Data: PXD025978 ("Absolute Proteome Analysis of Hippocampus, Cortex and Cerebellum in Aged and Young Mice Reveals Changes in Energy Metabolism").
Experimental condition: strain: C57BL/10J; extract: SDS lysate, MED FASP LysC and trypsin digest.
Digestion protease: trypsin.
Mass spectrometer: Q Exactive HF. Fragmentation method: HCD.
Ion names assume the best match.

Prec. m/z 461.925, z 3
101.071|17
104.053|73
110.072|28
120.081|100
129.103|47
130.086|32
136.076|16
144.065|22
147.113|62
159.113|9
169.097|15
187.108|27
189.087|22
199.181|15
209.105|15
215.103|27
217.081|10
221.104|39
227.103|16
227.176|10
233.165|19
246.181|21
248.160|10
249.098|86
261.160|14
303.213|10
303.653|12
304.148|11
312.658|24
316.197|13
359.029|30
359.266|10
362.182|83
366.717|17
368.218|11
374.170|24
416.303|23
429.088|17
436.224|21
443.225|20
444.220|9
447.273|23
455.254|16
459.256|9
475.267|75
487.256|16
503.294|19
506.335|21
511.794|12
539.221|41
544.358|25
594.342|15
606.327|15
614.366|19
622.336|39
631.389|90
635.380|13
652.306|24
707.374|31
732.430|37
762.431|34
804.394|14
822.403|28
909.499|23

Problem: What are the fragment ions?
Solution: [(147.113, "y1 +K"), (303.213, "y2 +R"), (416.303, "y3 +I"), (544.358, "y4 +Q"), (631.389, "y5 +S"), (316.197, "y5++"), (762.431, "y6 +M"), (909.499, "y7 +F"), (455.254, "y7++"), (511.794, "y8++ +L"), (249.098, "b2 +(-17.03)-QH"), (362.182, "b3 +L"), (475.267, "b4 +L"), (622.336, "b5 +F"), (129.103, "y1-H2O"), (130.086, "y1-NH3"), (614.366, "y5-NH3"), (822.403, "b7-H2O"), (221.104, "a2"), (447.273, "a4"), (594.342, "a5"), (199.181, "internal LL-CO"), (227.176, "internal LL"), (233.165, "internal LF-CO"), (261.160, "internal LF"), (101.071, "immonium Q"), (104.053, "immonium M"), (110.072, "immonium H"), (120.081, "immonium F")]

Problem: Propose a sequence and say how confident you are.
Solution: (-17.03)-QHLLFMSQIRK [secure, 99%]
Likely interfering peptide: DTAHNLPEFIVK, charge 3, m/z 461.91; its peaks: b2 217.081, y2 246.181, y3 359.266, y4 506.335, b5 539.221, y5 635.380, b6 652.306, y6 732.430